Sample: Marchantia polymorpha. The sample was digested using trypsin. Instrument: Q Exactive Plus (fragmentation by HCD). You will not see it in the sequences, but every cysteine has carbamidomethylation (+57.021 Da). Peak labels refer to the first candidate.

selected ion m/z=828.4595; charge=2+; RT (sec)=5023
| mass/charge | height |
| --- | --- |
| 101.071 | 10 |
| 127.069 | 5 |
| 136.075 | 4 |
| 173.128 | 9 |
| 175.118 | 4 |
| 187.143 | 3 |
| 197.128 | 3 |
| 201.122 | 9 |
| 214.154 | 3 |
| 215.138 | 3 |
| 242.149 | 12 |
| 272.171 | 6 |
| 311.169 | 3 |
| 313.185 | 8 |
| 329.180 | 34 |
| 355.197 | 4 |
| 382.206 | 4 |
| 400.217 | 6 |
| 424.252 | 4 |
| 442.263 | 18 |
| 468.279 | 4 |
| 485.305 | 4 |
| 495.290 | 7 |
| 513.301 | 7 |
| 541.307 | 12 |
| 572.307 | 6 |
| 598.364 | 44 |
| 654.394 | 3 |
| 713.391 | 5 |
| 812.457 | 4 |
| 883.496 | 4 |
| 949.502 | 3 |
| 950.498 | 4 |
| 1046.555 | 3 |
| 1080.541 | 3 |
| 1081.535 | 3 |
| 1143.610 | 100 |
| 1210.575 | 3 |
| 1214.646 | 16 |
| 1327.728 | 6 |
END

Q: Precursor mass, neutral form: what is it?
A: 1654.904 Da = 2 × (m/z − 1.00728).

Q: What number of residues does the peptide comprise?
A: 15 amino acid residues.

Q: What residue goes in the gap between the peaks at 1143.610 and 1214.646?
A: The gap is 71.036, which matches alanine (A), residue mass 71.037.

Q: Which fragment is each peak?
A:
* 101.07 = imm(Q)
* 136.08 = imm(Y)
* 173.13 = a2
* 175.12 = y1
* 197.13 = int(PV)
* 201.12 = b2
* 214.15 = int(IQ-CO)
* 242.15 = int(IQ)
* 311.17 = b3-H2O
* 313.19 = int(QLA)
* 329.18 = b3
* 424.25 = b4-H2O
* 442.26 = b4
* 485.31 = a5
* 495.29 = b5-H2O
* 513.30 = b5
* 572.31 = y10^2
* 598.36 = y5
* 713.39 = y6
* 812.46 = y7
* 883.50 = y8
* 1046.56 = y9
* 1143.61 = y10
* 1214.65 = y11
* 1327.73 = y12

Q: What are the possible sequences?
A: {"SIQLAPYAVDPVLNR": 0.99}